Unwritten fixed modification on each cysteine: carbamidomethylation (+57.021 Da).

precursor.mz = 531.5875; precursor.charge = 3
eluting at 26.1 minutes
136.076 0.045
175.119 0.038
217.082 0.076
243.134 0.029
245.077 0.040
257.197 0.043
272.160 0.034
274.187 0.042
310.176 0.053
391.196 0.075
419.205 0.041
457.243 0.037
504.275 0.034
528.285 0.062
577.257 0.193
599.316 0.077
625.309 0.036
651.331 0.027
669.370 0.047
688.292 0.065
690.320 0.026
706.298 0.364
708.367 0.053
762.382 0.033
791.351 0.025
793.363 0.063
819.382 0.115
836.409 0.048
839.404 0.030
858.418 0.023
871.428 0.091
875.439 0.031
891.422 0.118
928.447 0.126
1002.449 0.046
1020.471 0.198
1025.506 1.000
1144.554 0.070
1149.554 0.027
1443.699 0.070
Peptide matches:
1. DEVTKEEYAAFYK (prob. 0.99)
Elemental formula: C73H105N15O25 | Monoisotopic mass: 1591.7406 Da | Precursor mass error: +0.0 ppm | Backbone bonds with an ion: 9 of 12 | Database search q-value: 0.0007 | Precursor neutral mass: 1591.741 Da
Peak annotations: Imm-Y (136.076), a(2) (217.082), b(2) (245.077), y(2) (310.176), y(3) (457.243), y(4) (528.285), y(5) (599.316), y(10)^2 (625.309), y(6) (762.382), y(7) (891.422), y(8)-H2O (1002.449), y(8) (1020.471)

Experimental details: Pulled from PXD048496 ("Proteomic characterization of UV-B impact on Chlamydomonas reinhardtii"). The material is from Chlamydomonas reinhardtii. Recorded for this sample: material: cells, membrane-enriched pellet; treatment: control (UV-B blocked); time: 16 h; medium: High Salt Medium. Enzyme: trypsin. The data come from Q Exactive HF.